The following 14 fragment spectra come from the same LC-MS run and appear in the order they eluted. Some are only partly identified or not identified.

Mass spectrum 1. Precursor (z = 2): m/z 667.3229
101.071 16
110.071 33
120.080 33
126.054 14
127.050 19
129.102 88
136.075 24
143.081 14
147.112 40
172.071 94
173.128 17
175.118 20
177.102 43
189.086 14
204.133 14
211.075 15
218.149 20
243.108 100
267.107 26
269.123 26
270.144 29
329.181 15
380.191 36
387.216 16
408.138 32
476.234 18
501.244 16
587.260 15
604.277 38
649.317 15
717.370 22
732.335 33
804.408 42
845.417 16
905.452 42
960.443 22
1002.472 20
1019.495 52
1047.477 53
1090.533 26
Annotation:
y1 +K 147.11
y2 +A 218.15
y4 +EE 476.23
y6 +IQ 717.37
y7 +S 804.41
y8 +T 905.45
y9 +N 1019.50
y10 +A 1090.53
b2 +GN 172.07
b3 +A 243.11
y1-H2O 129.10
y3-H2O 329.18
y5-NH3 587.26
y9-NH3 1002.47
y9-H2O^2 501.24
int AA 143.08
int TS 189.09
immonium Q 101.07
Possible peptides: {"GNAANTSIQEEAK at M+1": 0.99}
Modified residues: none
Calculated mass: 1331.6317 Da
Bond coverage: 9 of 12

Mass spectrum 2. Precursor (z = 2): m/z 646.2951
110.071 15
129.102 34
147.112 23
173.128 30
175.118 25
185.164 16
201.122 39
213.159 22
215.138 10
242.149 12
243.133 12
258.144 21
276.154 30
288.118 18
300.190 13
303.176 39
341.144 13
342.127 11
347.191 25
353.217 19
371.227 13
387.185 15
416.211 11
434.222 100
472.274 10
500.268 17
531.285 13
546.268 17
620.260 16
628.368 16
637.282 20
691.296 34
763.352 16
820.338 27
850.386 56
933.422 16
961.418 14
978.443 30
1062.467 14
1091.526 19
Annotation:
y1 +R 175.12
y2 +Q 303.18
y5 +SDD 620.26
y6 +A 691.30
y7 +E 820.34
y8 +L 933.42
y9 +E 1062.47
b3-H2O 341.14
b3-NH3 342.13
p-H2O^2 637.28
int EAS 288.12
Possible peptides: {"QTELEASDDQR": 0.90}
Modified residues: none
Calculated mass: 1290.5688 Da
Bond coverage: 7 of 10

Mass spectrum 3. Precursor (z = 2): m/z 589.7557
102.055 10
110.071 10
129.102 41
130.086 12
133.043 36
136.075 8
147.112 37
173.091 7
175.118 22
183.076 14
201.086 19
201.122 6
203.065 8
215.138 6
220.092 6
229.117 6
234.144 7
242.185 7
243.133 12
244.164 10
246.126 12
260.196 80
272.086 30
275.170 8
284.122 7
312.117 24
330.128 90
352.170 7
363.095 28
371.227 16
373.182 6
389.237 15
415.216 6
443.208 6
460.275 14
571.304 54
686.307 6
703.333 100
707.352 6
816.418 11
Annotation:
y1 +R 175.12
y6 703.33
y6^2 352.17
y7 +L 816.42
b2 +SD 203.07
b3 +C[+57.0215] 363.10
y6-NH3 686.31
immonium E 102.06
immonium C(cam) 133.04
Possible peptides: {"SDC[+57.0215]LPNSTER": 0.70}

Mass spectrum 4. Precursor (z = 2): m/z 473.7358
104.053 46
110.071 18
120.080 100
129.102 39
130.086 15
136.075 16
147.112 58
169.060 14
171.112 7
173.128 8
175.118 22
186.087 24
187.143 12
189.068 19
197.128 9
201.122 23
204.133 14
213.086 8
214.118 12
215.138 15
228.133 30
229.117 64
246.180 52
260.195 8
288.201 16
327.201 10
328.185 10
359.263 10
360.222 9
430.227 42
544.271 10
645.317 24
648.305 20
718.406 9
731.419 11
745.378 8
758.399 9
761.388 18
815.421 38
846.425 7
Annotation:
y1 +K 147.11
y2 +G 204.13
y4 +PE 430.23
y5 +N 544.27
y6 +T 645.32
y7 +L 758.40
y8 +G 815.42
b2 +MG 189.07
y1-H2O 129.10
y1-NH3 130.09
immonium M 104.05
Possible peptides: {"MGLTNPEGK": 0.99}
Modified residues: none
Calculated mass: 945.4590 Da
Bond coverage: 7 of 8

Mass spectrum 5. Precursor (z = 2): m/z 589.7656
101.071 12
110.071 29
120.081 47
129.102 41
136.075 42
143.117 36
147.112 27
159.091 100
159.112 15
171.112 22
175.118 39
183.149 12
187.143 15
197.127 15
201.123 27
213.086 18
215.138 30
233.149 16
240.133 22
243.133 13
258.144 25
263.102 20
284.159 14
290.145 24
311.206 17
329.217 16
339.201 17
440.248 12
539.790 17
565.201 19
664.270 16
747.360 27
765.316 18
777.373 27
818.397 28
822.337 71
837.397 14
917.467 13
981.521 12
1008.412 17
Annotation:
y1 +R 175.12
y2 +D 290.15
y4 +C[+57.0215]D 565.20
y5 +V 664.27
y6 +T 765.32
y7 +G 822.34
y8 +W 1008.41
b2 +GL 171.11
a2 143.12
int GTV-H2O 240.13
int GTV 258.14
immonium W 159.09
Possible peptides: {"GLWGTVC[+57.0215]DDR": 0.50, "GIWGTVC[+57.0215]DDR": 0.50}

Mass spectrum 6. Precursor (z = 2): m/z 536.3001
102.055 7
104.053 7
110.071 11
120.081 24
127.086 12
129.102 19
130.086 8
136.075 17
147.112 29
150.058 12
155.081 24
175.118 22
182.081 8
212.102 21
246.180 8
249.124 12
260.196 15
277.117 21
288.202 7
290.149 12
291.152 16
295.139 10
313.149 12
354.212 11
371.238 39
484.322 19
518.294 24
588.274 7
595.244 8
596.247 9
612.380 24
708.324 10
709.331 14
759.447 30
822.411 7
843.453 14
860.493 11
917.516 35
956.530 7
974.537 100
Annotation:
y1 +R 175.12
y3 +PV 371.24
y4 +I 484.32
y5 +Q 612.38
y6 +F 759.45
y7 +T 860.49
y8 +G 917.52
y9 +G 974.54
b2 +PG 155.08
b3 +G 212.10
b4 +T 313.15
b6 +FQ 588.27
y3-NH3 354.21
y9-H2O 956.53
b4-H2O 295.14
a2 127.09
int TF 249.12
immonium F 120.08
Possible peptides: {"PGGTFQIPVR": 0.99}
Modified residues: none
Calculated mass: 1070.5873 Da
Bond coverage: 8 of 9

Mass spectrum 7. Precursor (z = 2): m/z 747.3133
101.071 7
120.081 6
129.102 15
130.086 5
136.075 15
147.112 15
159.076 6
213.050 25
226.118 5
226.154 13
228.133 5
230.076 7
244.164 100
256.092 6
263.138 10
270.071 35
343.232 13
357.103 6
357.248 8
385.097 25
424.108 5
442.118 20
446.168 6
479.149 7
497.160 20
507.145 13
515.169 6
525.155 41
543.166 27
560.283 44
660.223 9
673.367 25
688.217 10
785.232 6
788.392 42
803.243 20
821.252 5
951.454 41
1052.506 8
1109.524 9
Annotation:
y1 +K 147.11
y2 +P 244.16
y3 +V 343.23
y5 +GC[+57.0215] 560.28
y6 +I 673.37
y7 +D 788.39
y8 +Y 951.45
y9 +T 1052.51
y10 +G 1109.52
b2 +DN[-17.0265] 213.05
b3 +G 270.07
b4 +D 385.10
b5 +G 442.12
b6 +T 543.17
b8 +YD 821.25
y1-H2O 129.10
y1-NH3 130.09
y2-H2O 226.15
b5-H2O 424.11
b6-H2O 525.16
b7-H2O 688.22
b8-H2O 803.24
a4 357.10
a6 515.17
int GT 159.08
int GDG 230.08
int DIGC[+57.0215] 446.17
immonium Y 136.08
Possible peptides: {"DN[-17.0265]GDGTYDIGC[+57.0215]VPK": 0.65}

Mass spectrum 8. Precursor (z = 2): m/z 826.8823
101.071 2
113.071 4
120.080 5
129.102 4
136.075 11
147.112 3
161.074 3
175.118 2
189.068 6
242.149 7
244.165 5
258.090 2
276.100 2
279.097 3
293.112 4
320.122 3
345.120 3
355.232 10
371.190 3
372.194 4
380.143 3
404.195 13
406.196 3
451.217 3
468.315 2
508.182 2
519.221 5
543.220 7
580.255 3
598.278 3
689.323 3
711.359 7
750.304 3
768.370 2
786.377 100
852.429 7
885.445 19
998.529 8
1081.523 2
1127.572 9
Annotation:
y1 +K 147.11
y2 +P 244.17
y3 +C[+57.0215] 404.20
y4 +D 519.22
y6 +GI 689.32
y7 +P 786.38
y8 +V 885.45
y9 +L 998.53
y10 +E 1127.57
y1-H2O 129.10
y7-H2O 768.37
b5-H2O 508.18
b7-H2O 750.30
int C[+57.0215]P 258.09
int PGIDC[+57.0215] 543.22
immonium F 120.08
Possible peptides: {"GM[+15.9949]SSFELVPGIDC[+57.0215]PK": 0.99}
Modified residues: oxidation on M2 and carbamidomethylation on C13
Calculated mass: 1651.7586 Da
Bond coverage: 9 of 14

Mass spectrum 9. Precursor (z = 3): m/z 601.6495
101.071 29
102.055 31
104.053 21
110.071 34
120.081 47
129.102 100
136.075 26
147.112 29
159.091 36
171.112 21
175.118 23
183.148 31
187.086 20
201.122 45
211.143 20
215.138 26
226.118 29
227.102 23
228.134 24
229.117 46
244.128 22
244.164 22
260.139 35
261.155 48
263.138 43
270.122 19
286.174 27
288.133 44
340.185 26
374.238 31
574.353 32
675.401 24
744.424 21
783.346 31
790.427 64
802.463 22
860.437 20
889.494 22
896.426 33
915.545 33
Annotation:
y1 +K 147.11
y2 +N 261.16
y3 +I 374.24
y4^2 +L 244.16
y5 +S 574.35
y6 +T 675.40
y7 +D 790.43
y8 +V 889.49
b4^2 288.13
y1-H2O 129.10
y2-NH3 244.13
b6-H2O 783.35
b7-H2O 896.43
a1 102.06
int PEL 340.19
immonium M 104.05
immonium W 159.09
Possible peptides: {"Q[+0.9840]WMKPELVDTSLINK": 0.90}
Modified residues: deamidation on Q1
Calculated mass: 1801.9284 Da
Bond coverage: 9 of 14

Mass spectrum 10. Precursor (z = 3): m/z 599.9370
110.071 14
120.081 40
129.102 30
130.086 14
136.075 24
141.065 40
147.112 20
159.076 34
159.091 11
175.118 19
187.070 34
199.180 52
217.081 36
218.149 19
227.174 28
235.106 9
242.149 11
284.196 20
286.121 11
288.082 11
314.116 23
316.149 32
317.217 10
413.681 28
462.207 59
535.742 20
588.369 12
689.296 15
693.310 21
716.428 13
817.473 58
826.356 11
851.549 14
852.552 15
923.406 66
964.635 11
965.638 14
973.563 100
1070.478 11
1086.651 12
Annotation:
y1 +R 175.12
y5 689.30
y6 +H 826.36
y6^2 413.68
y7 +P 923.41
y7^2 462.21
y8 +F 1070.48
y8^2 535.74
y11^2 +SEV 693.31
b3 +C[+39.9949]GL 314.12
a3 286.12
int VSE 316.15
immonium H 110.07
immonium F 120.08
Possible peptides: {"C[+39.9949]GLVSEVFPHDDFHR": 0.70}

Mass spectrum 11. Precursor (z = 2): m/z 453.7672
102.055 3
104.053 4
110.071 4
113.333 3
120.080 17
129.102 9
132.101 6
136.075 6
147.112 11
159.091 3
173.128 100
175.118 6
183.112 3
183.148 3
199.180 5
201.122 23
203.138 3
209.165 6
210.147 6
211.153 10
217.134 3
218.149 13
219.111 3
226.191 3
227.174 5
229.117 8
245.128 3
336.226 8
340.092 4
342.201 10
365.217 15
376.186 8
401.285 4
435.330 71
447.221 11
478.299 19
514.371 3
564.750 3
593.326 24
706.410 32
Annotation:
y1 +K 147.11
y2 +A 218.15
y3 +F 365.22
y4 +I 478.30
y5 +D 593.33
y6 +I 706.41
b2 +SL 201.12
y1-H2O 129.10
b2-H2O 183.11
a2 173.13
int LI-CO 199.18
int FA 219.11
int LI 227.17
int ID 229.12
int LID 342.20
int DIF 376.19
int DIFA 447.22
immonium F 120.08
Possible peptides: {"SLIDIFAK": 0.99}
Modified residues: none
Calculated mass: 905.5222 Da
Bond coverage: 6 of 7

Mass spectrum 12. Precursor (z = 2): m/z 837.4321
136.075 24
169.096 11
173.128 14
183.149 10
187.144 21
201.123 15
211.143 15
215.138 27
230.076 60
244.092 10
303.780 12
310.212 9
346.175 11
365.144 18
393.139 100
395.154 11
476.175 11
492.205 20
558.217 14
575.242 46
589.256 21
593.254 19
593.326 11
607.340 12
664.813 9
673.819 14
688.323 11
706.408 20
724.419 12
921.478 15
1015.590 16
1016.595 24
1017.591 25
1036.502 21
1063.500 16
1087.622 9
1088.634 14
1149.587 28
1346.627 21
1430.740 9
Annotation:
y9 921.48
y10 +D 1036.50
y11 +L 1149.59
b2 +QD 244.09
b4-NH3 395.15
b11-H2O 1063.50
Possible peptides: {"QDPAILDGGDVLFTGR": 0.85}
Modified residues: none
Calculated mass: 1672.8420 Da
Bond coverage: 4 of 15

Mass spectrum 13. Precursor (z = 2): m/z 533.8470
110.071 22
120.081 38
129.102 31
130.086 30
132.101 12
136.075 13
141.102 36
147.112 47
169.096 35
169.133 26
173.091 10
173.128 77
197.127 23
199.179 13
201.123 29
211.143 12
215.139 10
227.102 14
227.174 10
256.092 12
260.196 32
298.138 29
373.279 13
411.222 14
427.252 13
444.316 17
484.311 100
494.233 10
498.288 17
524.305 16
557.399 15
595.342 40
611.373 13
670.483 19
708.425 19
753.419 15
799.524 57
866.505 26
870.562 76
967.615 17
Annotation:
y1 +K 147.11
y2 +L 260.20
y3 +I 373.28
y4 +A 444.32
y5 +L 557.40
y6 +L 670.48
y7 +E 799.52
y8 +A 870.56
y9 +P 967.62
y9^2 484.31
b2 +VP 197.13
y1-H2O 129.10
y1-NH3 130.09
a2 169.13
int PA-CO 141.10
int PA 169.10
int LL-CO 199.18
int LL 227.17
int PAE 298.14
int PAEL 411.22
int AELL 427.25
int PAELL 524.31
int PAELLA 595.34
Possible peptides: {"VPAELLAILK": 0.99}
Modified residues: none
Calculated mass: 1065.6798 Da
Bond coverage: 9 of 9

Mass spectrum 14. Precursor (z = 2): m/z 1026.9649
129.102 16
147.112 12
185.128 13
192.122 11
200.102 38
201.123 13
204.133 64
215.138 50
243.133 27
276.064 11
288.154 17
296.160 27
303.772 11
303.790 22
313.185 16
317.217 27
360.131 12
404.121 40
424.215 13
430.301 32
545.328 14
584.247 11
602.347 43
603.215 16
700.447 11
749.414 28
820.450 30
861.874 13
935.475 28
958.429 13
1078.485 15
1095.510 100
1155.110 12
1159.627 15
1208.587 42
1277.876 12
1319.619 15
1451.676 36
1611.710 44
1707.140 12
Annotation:
y1 +K 147.11
y2 +G 204.13
y3 +L 317.22
y4 +L 430.30
y5 +D 545.33
y6 +G 602.35
y7 +F 749.41
y8 +A 820.45
y9 +D 935.48
y10 +C[+57.0215] 1095.51
y11 +I 1208.59
y13 +DQ 1451.68
y14 +C[+57.0215] 1611.71
b2 +EI 243.13
b8 958.43
y1-H2O 129.10
y10-NH3 1078.49
y12-NH3 1319.62
y15-NH3^2 861.87
b3-H2O 296.16
b4-H2O 424.22
b5-H2O 584.25
a2 215.14
int IA 185.13
int AQ 200.10
int C[+57.0215]D 276.06
int IAQ 313.19
int AQC[+57.0215] 360.13
int QC[+57.0215]D 404.12
Possible peptides: {"EIAQC[+57.0215]DQIC[+57.0215]DAFGDLLGK": 0.99}
Modified residues: carbamidomethylation on C5 and carbamidomethylation on C9
Calculated mass: 2051.9292 Da
Bond coverage: 14 of 17

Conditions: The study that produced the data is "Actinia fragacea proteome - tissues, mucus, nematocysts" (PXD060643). Organism(s): Actinia fragacea. Conditions of this sample: extract: SDT buffer protein extract, trypsin digest. Protein digestion was performed with trypsin. Which instrument and fragmentation? Q Exactive HF and HCD.